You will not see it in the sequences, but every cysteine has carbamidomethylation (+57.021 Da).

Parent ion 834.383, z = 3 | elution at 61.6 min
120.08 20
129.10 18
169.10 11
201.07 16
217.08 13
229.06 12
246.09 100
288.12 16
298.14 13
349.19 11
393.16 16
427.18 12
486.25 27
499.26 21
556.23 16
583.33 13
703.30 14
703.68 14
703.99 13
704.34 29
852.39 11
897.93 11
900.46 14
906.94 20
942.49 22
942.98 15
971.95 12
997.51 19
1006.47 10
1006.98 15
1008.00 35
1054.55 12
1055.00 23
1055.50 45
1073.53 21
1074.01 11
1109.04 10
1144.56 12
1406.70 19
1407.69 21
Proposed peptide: MNFPAEEEFPDLTKHNN(+0.98)HMAK
Certainty: toss-up, 60%
Other candidates: MNFPAEEEFPDLTKHN(+0.98)NHMAK [long shot, 25%]
Localization is not certain.
Source protein: Creatine kinase M-type (CKM, A0A6J0T6F6) | Organism: Pogona vitticeps | Observed mass: 2500.127 Da
Annotated peaks, assuming the first: 120.08: Imm-F; 129.10: y(1)-18; 229.06: b(2)-17; 246.09: b(2); 298.14: internal PAE; 349.19: y(3); 393.16: b(3); 427.18: internal PAEE; 486.25: y(4); 556.23: internal PAEEE; 703.30: internal PAEEEF; 852.39: y(7); 1006.47: y(17)(2+); 1055.00: y(18)(2+); 1055.50: y(18)(2+) isotope; 1406.70: y(12)

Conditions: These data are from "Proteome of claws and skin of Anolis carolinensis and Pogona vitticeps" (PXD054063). Species in the dataset: Anolis carolinensis and Pogona vitticeps. Enzyme used for proteolysis: trypsin. Fragmentation was carried out by HCD, with Orbitrap Exploris 480 as the instrument.